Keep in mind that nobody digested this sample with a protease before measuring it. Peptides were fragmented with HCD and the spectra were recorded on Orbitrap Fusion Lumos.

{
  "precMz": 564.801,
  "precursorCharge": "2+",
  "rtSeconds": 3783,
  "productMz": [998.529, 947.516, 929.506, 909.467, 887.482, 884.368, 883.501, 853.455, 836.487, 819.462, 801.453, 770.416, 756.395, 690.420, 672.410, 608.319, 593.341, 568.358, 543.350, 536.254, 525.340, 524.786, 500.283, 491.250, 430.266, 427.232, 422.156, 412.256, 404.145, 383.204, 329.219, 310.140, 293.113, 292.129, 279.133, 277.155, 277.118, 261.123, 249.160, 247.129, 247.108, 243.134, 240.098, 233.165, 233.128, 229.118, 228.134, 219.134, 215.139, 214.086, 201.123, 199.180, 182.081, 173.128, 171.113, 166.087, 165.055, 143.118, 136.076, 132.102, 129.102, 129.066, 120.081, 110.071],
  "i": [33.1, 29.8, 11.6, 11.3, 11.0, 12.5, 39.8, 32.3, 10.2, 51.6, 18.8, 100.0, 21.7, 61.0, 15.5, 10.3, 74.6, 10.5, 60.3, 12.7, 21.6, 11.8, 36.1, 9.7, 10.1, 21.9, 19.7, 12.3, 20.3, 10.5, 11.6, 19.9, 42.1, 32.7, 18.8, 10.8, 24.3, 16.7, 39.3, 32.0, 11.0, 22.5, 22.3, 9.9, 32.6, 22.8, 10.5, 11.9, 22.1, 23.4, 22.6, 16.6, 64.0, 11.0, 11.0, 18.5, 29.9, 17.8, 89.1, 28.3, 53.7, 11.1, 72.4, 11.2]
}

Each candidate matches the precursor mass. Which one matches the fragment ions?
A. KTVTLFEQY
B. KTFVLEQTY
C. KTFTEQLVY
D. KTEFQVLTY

The answer is A, KTVTLFEQY.

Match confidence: 0.99
What each peak is: 136.076 Imm-Y | 120.081 Imm-F | 182.081 y_1 | 690.420 b_6 | 543.350 b_5 | 819.462 b_7 | 293.113 y_2-17 | 292.129 y_2-18 | 947.516 b_8 | 525.340 b_5-18 | 310.140 y_2 | 422.156 y_3-17 | 801.453 b_7-18 | 672.410 b_6-18 | 412.256 b_4-18 | 929.506 b_8-18 | 329.219 b_3 | 430.266 b_4 | 491.250 int. TLFE